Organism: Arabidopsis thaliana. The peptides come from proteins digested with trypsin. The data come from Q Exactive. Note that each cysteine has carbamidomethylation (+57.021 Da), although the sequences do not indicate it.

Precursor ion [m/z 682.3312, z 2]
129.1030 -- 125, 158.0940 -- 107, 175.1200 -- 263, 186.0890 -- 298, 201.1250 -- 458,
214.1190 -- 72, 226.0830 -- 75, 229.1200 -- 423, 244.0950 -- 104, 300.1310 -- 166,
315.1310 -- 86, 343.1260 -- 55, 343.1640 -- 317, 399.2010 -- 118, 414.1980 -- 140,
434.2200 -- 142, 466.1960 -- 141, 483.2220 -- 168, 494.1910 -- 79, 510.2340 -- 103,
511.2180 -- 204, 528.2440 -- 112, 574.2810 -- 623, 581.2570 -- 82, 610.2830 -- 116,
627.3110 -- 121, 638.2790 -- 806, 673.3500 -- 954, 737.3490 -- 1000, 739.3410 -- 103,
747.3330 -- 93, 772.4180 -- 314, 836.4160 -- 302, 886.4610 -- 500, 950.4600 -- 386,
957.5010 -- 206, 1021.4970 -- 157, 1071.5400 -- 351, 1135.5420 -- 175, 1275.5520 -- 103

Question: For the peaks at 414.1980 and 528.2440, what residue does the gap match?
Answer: Spacing 114.0460 -> asparagine (N), residue mass 114.0429.

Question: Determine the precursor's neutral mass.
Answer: Subtract 1.00728 from the m/z and multiply the result by 2: 1362.648 Da.

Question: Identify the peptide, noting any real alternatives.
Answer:
1. VENANVVGM(ox)MQR: 95%
2. VENANVVGMM(ox)QR: 5%
Same sequence; the site is what is uncertain.

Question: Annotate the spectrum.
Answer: y6 (737.3490), y6-CH4SO (673.3500), y5 (638.2790), y5-CH4SO (574.2810), y8-CH4SO (886.4610), a2 (201.1250), b2 (229.1200), y8 (950.4600), y10-CH4SO (1071.5400), b3 (343.1640), y7-CH4SO (772.4180), y7 (836.4160), internal-NA (186.0890), y1 (175.1200), y9-CH4SO (957.5010), b5-NH3 (511.2180), y10 (1135.5420), internal-NAN (300.1310), y9 (1021.4970), y3 (434.2200), b4 (414.1980), b6 (627.3110), internal-NANV (399.2010), b6-NH3 (610.2830), b5 (528.2440), y1-NH3 (158.0940), internal-EN (244.0950), b5-H2O (510.2340), internal-ENA (315.1310), y4 (581.2570), internal-EN-H2O (226.0830), internal-NV (214.1190)